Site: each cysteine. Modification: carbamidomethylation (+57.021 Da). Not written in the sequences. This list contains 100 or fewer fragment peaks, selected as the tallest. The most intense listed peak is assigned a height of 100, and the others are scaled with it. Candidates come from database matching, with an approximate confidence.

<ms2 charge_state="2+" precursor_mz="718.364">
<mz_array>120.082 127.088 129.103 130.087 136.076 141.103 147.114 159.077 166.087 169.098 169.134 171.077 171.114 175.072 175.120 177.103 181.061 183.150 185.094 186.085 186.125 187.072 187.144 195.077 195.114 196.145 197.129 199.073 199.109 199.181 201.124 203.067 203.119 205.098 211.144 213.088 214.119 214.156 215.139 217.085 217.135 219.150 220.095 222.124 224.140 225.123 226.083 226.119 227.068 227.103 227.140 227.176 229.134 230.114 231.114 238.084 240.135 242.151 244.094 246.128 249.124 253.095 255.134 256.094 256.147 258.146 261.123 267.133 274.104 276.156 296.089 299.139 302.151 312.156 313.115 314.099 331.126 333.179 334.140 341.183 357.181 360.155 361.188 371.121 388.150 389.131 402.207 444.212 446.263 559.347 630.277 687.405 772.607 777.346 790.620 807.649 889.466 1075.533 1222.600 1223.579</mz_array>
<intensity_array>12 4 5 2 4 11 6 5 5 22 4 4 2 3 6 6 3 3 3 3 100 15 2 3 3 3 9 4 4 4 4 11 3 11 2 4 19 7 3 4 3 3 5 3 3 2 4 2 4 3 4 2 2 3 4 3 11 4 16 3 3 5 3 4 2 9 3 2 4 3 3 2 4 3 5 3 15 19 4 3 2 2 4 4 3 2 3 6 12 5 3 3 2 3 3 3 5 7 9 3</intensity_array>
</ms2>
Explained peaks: 147.11: y1 +K, 276.16: y2 +E, 333.18: y3 +G, 446.26: y4 +I, 559.35: y5 +L, 687.41: y6 +Q, 889.47: y8 +SD, 1075.53: y10 +GE, 1222.60: y11 +F, 214.12: b2 +NV, 361.19: b3 +F, 129.10: y1-H2O, 130.09: y1-NH3, 258.15: y2-H2O, 186.13: a2, 256.09: internal-GES-H2O, 274.10: internal-GES, 313.12: internal-SDQ-H2O, 331.13: internal-SDQ, 334.14: internal-FGE, 357.18: internal-DQL, 389.13: internal-GESD, 444.21: internal-SDQL, 120.08: imm F
Plausible peptides:
#1 NVFGESDQLIGEK (confidence 99%)
Modifications: none
Calculated mass: 1434.6991 Da
Share of listed intensity explained: 44%
Bonds covered: 9 of 12
Residues the ladder does not order: N1-V2, G4-E5, S6-D7

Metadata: Organism of origin: Mytilus galloprovincialis. Experimental condition: material: digestive gland. The enzyme used for digestion was trypsin. Mass spectrometer used: LTQ Orbitrap Velos.